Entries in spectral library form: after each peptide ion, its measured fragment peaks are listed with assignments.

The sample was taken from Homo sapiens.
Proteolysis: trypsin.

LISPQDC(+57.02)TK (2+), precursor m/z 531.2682
143.118 = 4; 145.823 = 1; 147.114 = 6 <y1>; 158.093 = 2; 171.151 = 2; 172.116 = 2
175.120 = 11; 183.079 = 1; 185.094 = 3 <SP internal>; 193.182 = 1; 199.182 = 57 <a2>; 201.125 = 7 <IS internal>
215.139 = 3; 217.138 = 4; 227.105 = 3; 227.176 = 21 <b2>; 229.119 = 2; 246.157 = 9
258.144 = 2; 276.155 = 3; 281.412 = 2; 288.204 = 6; 295.141 = 2; 302.061 = 18
314.210 = 5 <b3>; 319.063 = 23; 338.186 = 3; 347.057 = 17; 356.144 = 2; 356.197 = 2
408.194 = 8 <y3>; 409.182 = 3 <y7-H2O++>; 417.247 = 5; 418.185 = 11 <y7++>; 418.694 = 3; 422.718 = 3
502.254 = 26; 508.290 = 3; 514.264 = 11; 515.253 = 2; 522.767 = 2; 523.218 = 10 <y4>
524.946 = 2; 589.368 = 3; 603.313 = 2; 604.322 = 3; 634.256 = 5 <y5-NH3>; 651.280 = 13 <y5>
663.319 = 2; 698.371 = 4; 716.387 = 19; 748.333 = 68 <y6>; 763.362 = 2; 775.370 = 3
817.359 = 6 <y7-H2O>; 821.394 = 3; 832.434 = 5; 835.366 = 100 <y7>; 948.451 = 9 <y8>; 973.398 = 6
ID confidence: 99%

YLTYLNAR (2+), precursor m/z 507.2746
120.081 = 3; 129.103 = 1; 130.066 = 1; 136.076 = 85 <Imm-Y>; 158.092 = 2 <y1-NH3>; 159.092 = 3
170.061 = 1; 175.119 = 6 <y1>; 186.126 = 1; 187.144 = 2 <LT-CO internal>; 213.139 = 1; 215.139 = 2 <LT internal>
219.114 = 1; 229.130 = 1 <y2-NH3>; 232.139 = 3; 237.123 = 6 <TY-CO internal>; 239.163 = 2; 241.134 = 2
246.156 = 8 <y2>; 247.107 = 1 <TY-H2O internal>; 249.160 = 48 <a2>; 258.159 = 3; 265.119 = 4 <TY internal>; 277.155 = 13 <b2>
326.146 = 1; 343.173 = 4 <y3-NH3>; 360.197 = 7 <y3>; 361.187 = 2; 378.201 = 3 <b3>; 385.305 = 2
444.220 = 2; 456.252 = 2 <y4-NH3>; 473.283 = 19 <y4>; 557.305 = 2; 636.345 = 26 <y5>; 693.373 = 4
694.362 = 1; 719.382 = 1 <y6-H2O>; 720.369 = 3 <y6-NH3>; 729.353 = 5; 737.393 = 100 <y6>; 747.377 = 9
828.414 = 2; 832.461 = 5; 832.470 = 4 <y7-H2O>; 850.477 = 15 <y7>; 978.500 = 1; 995.529 = 2
ID confidence: 99%